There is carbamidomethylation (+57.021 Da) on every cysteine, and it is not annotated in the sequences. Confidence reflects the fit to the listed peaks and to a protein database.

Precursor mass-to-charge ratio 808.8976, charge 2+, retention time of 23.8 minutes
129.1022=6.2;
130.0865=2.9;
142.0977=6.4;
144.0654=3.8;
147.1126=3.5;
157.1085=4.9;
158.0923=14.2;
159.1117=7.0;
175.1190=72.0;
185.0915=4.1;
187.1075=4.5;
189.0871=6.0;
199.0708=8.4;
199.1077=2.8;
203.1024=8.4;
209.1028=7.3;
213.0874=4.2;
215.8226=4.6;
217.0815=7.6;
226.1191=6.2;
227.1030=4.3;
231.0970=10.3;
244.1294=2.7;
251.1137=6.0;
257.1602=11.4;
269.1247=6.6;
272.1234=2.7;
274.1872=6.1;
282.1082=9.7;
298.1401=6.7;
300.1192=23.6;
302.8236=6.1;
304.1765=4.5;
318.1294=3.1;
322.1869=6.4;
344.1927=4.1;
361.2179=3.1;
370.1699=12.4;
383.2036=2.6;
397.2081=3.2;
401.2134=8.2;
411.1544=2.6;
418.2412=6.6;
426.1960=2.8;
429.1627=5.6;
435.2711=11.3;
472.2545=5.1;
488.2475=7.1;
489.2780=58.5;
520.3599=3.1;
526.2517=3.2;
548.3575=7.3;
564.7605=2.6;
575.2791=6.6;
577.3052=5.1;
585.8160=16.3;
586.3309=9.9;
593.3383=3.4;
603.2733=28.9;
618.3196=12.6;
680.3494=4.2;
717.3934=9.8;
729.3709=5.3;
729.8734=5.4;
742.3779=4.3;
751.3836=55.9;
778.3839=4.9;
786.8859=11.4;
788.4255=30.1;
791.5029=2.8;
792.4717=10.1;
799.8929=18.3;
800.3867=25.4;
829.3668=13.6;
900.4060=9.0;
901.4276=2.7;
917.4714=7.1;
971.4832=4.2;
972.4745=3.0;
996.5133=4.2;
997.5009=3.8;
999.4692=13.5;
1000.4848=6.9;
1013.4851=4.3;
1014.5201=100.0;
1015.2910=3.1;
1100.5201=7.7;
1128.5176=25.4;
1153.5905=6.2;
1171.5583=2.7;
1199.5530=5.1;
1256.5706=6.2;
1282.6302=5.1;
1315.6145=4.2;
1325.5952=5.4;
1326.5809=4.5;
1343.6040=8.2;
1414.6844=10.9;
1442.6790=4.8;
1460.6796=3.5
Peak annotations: y1 at 175.1190, y2 at 274.1872, y3 at 361.2179, y4 at 418.2412, y5 at 489.2780, y6 at 618.3196, y7 at 717.3934, y8 at 788.4255, y9 at 917.4714, y10 at 1014.5201, y11^2 at 585.8160, y14^2 at 751.3836, b2 at 217.0815, b3 at 318.1294, b5 at 603.2733, b7 at 829.3668, b8 at 900.4060, b9 at 999.4692, b10 at 1128.5176, b10^2 at 564.7605, b11 at 1199.5530, b12 at 1256.5706, b13 at 1343.6040, b14 at 1442.6790, y1-H2O at 157.1085, y1-NH3 at 158.0923, y2-NH3 at 257.1602, y3-NH3 at 344.1927, y4-NH3 at 401.2134, y5-NH3 at 472.2545, y10-H2O at 996.5133, y10-NH3 at 997.5009, y11-NH3 at 1153.5905, y11-NH3^2 at 577.3052, y12-NH3 at 1282.6302, y14-H2O^2 at 742.3779, b2-H2O at 199.0708, b3-H2O at 300.1192, b4-H2O at 429.1627, b13-H2O at 1325.5952, b13-NH3 at 1326.5809, a2 at 189.0871, a5 at 575.2791, a9 at 971.4832, a10 at 1100.5201, a11 at 1171.5583, a13 at 1315.6145, a14 at 1414.6844, precursor-H2O^2 at 799.8929, precursor-NH3^2 at 800.3867, int SV-CO at 159.1117, int TT-H2O at 185.0915, int SV at 187.1075, int PE-CO at 199.1077, int TT at 203.1024, int TE-H2O at 213.0874, int GSV-H2O at 226.1191, int PE at 227.1030, int TE at 231.0970, int GSV at 244.1294, int PEA at 298.1401, int ERP at 383.2036, int PEAV at 397.2081, int TTER at 488.2475, int PEAVE at 526.2517
Putative peptide: DTTERPEAVEAGSVR
Match probability: 0.99
Elemental formula: C65H109N21O27
Calculated monoisotopic mass: 1615.7802 Da
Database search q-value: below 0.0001
Neutral mass: 1615.781 Da

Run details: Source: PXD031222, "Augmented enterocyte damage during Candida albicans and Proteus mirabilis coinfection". The study's record names Candida albicans and Proteus mirabilis HI4320. Sample details: strain: HI4320; medium: KBM cell culture medium; treatment: none (unconditioned medium); time: 5 h. The sample was digested using trypsin. Tandem mass spectra were obtained on Q Exactive HF.